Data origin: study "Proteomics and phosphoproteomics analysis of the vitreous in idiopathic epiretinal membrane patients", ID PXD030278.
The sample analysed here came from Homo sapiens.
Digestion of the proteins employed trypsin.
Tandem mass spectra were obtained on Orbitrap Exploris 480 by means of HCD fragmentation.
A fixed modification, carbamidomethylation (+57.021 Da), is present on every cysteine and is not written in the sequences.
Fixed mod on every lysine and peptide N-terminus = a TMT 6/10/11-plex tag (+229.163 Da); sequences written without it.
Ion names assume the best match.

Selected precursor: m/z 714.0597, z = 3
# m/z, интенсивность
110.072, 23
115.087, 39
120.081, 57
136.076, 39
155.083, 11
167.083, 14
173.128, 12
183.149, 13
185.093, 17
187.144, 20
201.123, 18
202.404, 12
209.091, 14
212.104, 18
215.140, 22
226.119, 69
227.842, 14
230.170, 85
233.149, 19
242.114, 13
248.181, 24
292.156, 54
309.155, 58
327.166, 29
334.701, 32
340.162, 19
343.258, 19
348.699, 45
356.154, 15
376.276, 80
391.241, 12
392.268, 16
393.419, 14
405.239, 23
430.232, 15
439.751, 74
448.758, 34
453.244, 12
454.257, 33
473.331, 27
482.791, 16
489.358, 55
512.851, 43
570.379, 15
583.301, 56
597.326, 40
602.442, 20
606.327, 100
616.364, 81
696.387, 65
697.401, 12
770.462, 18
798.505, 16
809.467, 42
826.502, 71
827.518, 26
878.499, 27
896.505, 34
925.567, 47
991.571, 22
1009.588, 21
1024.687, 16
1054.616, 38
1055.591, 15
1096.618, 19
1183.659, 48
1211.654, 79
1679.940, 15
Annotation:
b9++	606.327
cleaved tag	230.170
b9	1211.654
b6-H2O++	439.751
b4	696.387
PQT-H2O internal	309.155
b3	583.301
b3++	292.156
a9	1183.659
b4++	348.699
b5	809.467
b9-H2O++	597.326
b6	896.505
b6++	448.758
b2	454.257
PQT internal	327.166
b6-H2O	878.499
b5++	405.239
immonium H	110.072
b7-H2O	991.571
y2-H2O	215.140
b7	1009.588
y2	233.149
b8	1096.618
Putative peptide: SHEILSISDPQTLASVLT, 99%
Modified residues: only the fixed ones
Formula: C91[13C]4H159N22[15N]O32
Calculated monoisotopic mass: 2139.1626 Da
Explained intensity: 47%
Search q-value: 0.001
Source protein: Retinol-binding protein 3 (RBP3, P10745)
Residues: 58-75
Protein's organism: Homo sapiens